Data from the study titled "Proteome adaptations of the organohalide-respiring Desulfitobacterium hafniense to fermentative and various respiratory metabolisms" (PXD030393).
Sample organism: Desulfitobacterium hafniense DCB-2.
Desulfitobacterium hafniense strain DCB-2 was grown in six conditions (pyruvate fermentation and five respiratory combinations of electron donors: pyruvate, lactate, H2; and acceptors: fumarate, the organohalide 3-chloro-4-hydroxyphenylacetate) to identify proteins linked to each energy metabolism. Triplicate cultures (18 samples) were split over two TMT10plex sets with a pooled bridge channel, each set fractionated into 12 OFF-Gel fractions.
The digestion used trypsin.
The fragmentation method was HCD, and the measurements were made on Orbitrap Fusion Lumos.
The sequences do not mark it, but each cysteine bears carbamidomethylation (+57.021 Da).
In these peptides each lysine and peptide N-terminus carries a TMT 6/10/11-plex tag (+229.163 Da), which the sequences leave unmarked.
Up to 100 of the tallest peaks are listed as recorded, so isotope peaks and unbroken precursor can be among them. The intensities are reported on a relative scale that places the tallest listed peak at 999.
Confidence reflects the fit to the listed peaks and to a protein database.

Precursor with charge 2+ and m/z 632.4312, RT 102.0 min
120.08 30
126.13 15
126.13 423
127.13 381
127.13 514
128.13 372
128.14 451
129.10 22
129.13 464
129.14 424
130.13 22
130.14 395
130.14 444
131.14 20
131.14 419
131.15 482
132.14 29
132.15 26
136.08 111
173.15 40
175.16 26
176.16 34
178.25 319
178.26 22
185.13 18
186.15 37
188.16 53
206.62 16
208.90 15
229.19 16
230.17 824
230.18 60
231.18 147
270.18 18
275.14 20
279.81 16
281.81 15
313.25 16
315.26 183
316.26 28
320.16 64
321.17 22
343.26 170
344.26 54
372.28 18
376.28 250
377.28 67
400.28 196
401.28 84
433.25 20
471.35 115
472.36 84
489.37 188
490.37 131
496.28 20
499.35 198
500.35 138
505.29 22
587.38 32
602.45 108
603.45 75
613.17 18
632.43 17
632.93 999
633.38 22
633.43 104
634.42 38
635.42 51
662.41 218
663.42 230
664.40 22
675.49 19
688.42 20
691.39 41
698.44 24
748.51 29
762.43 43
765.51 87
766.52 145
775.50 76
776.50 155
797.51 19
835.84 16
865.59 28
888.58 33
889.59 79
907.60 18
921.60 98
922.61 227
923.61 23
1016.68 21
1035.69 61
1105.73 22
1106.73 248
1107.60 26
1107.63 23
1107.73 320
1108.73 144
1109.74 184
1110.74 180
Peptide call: IGVYILK
Estimated confidence: 0.99
Intensity explained: 65%; Protein: Polysaccharide biosynthesis protein (Dhaf_4497, B8FWK0); Precursor neutral mass: 1262.848 Da
Peak labels: 376.28 (y1), 489.37 (y2), 602.45 (y3), 765.51 (y4), 921.60 (y6), 343.26 (b1), 400.28 (b2), 499.35 (b3), 662.41 (b4), 775.50 (b5), 888.58 (b6), 315.26 (a1), 372.28 (a2), 471.35 (a3), 634.42 (a4), 632.43 (precursor++), 320.16 (int. GVY), 433.25 (int. GVYI), 136.08 (Imm-Y), 230.17 (whole tag), 126.13 (reporter), 126.13 (reporter), 127.13 (reporter), 127.13 (reporter), 128.13 (reporter), 128.14 (reporter), 129.13 (reporter), 129.14 (reporter), 130.13 (reporter), 130.14 (reporter), 130.14 (reporter), 131.14 (reporter), 131.14 (reporter), 131.15 (reporter), 132.14 (reporter iso1), 132.15 (reporter iso1), 231.18 (whole tag iso1), 316.26 (a1 iso1), 321.17 (int. GVY iso1), 344.26 (b1 iso1), 377.28 (y1 iso1), 401.28 (b2 iso1), 500.35 (b3 iso1), 603.45 (y3 iso1)